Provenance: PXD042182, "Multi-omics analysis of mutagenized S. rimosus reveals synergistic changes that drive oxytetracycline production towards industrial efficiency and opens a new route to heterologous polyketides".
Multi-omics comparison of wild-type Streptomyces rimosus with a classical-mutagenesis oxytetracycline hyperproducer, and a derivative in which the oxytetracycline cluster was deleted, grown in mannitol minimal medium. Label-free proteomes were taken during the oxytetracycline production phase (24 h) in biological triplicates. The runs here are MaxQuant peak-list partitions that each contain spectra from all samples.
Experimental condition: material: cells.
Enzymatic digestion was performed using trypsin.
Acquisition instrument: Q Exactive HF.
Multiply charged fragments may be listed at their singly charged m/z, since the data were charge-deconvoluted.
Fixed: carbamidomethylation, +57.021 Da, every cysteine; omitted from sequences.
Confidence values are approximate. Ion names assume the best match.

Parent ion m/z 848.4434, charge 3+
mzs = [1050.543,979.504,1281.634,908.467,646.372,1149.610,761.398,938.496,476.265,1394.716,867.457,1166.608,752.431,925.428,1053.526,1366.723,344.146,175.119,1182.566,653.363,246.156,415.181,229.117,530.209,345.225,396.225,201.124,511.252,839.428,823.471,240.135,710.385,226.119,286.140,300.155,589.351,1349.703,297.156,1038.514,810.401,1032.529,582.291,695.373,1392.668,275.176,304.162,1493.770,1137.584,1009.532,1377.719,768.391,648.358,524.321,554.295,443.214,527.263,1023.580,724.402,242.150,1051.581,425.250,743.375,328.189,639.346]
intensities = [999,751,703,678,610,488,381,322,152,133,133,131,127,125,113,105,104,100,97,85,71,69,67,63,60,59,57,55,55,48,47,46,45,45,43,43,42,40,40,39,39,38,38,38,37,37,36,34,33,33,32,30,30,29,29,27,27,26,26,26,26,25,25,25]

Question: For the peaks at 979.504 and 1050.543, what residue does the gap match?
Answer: The distance between the peaks is 71.039, which fits the residue mass of alanine (A), 71.037.

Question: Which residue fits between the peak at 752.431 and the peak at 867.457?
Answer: For a gap of 115.026, the match is aspartate (D), with residue mass 115.027.

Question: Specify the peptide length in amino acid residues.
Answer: 24 residues in total.

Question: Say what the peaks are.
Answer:
  1050.543 y10
  979.504 y9
  1281.634 b12
  908.467 y8
  646.372 y6
  1149.610 y11
  761.398 y7
  938.496 b9
  476.265 y4
  1394.716 b13
  867.457 b8
  1166.608 b11
  752.431 b7
  1366.723 a13
  344.146 internal-IDD
  175.119 y1
  653.363 b6
  246.156 y2
  415.181 internal-DAID
  229.117 b2
  345.225 y3
  396.225 internal-PQAV
  201.124 a2
  511.252 internal-PQAVD
  226.119 internal-PQ
  286.140 internal-AVD
  300.155 internal-DAI
  589.351 y5
  297.156 internal-PQA
  1032.529 y10-H2O
  582.291 internal-PQAVDA
  1377.719 y13
  443.214 internal-DDIV
  1023.580 a10
  242.150 internal-VAA
  1051.581 b10
  425.250 internal-KPQA
  328.189 internal-DIV

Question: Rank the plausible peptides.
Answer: VEKPQAVDAIDDIVAAFDGIMVAR (almost certain)

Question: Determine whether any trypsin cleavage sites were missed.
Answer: No missed sites.

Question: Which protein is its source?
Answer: Pyruvate kinase (pyk2, A0ABY3Z8J8), residues 219 to 242.

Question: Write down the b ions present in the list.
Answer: b2, b6, b7, b8, b9, b10, b11, b12 and b13.

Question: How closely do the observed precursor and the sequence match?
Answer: Taking 848.4440 as the calculated m/z, the error equals -0.7 ppm.